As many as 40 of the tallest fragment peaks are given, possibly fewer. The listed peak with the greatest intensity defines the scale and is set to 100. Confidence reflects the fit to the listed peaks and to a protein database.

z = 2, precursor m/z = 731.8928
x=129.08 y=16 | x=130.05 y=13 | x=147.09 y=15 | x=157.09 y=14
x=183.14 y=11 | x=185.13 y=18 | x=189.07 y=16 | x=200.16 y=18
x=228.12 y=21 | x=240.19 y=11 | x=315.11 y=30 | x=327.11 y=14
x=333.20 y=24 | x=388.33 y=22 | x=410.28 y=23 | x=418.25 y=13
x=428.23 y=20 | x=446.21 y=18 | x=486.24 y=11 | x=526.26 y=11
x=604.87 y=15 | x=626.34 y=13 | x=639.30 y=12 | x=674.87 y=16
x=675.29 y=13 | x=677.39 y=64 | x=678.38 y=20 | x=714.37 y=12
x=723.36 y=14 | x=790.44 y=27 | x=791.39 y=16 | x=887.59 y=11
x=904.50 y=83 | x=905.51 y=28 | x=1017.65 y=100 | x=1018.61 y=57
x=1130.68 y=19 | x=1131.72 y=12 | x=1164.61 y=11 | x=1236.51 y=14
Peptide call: TSGSIINISSDAGLK
Posterior probability: 99%
Alternatives: -
Modifications: none
Elemental formula: C61H107N17O24
Calculated monoisotopic mass: 1461.7675 Da
Mass error: +2.4 ppm
Cleavages seen: 8 of 14
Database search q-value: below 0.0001
From protein: Short-chain dehydrogenase/reductase SDR (Nmar_0026, A9A517)
Taxon: Nitrosopumilus maritimus
Matched peaks: y_1-H2O 129.08, y_1 147.09, b_2 189.07, b_3-H2O 228.12, b_4-H2O 315.11, b_4 333.20, y_4 388.33, a_5 418.25, b_5-H2O 428.23, b_5 446.21, y_5-NH3 486.24, y_7 677.39, y_7 M+1 678.38, y_8 790.44, y_8 M+1 791.39, y_9 904.50, y_9 M+1 905.51, y_10 1017.65, y_10 M+1 1018.61, y_11 1130.68, y_11 M+1 1131.72

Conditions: The sample was sourced from Nitrosopumilus maritimus SCM1. The study asks how growth temperature and iron availability interact to shape iron requirements and iron use efficiency in the marine ammonia-oxidizing archaeon Nitrosopumilus maritimus SCM1. Cultures were grown at 23, 27 and 32 °C under low-iron (250 nM) and high-iron (1.25 µM) conditions, and whole-cell proteomes were compared. Conditions of this sample: strain: SCM1; material: whole cells; medium: trace metal clean medium with 1 mM ammonia. Proteolysis was carried out with trypsin. Acquisition was done on Orbitrap Fusion. Fragment tolerance: 0.5 m/z.